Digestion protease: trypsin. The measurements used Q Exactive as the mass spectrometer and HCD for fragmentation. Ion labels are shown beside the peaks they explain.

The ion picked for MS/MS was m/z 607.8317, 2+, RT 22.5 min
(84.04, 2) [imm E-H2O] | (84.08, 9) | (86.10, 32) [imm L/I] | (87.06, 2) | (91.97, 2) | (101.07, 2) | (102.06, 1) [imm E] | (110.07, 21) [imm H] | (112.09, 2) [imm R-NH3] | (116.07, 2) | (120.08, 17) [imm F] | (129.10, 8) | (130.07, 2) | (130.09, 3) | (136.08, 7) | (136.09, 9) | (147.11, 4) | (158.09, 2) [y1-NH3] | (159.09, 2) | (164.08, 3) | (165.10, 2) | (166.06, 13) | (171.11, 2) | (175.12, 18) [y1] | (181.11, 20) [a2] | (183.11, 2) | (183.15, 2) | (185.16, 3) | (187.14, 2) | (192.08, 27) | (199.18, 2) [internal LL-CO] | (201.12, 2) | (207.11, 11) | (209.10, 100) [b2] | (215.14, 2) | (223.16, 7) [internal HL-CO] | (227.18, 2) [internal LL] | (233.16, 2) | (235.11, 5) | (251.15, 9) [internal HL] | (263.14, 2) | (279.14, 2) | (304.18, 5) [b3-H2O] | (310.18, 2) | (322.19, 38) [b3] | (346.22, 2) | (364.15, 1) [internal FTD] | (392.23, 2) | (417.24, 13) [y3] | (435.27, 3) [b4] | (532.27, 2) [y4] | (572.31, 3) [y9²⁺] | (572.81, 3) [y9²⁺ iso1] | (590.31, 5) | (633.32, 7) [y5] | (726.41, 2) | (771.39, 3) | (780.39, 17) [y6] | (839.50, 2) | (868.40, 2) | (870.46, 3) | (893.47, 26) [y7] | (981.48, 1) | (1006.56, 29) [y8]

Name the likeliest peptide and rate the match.
AHLLFTDLER
How sure: 99%

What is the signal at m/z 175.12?
The peak at m/z 175.12 comes from y1, that is, the last residue (R), charge 1+.

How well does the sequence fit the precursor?
A theoretical m/z of 607.8300 puts the error at +2.7 ppm.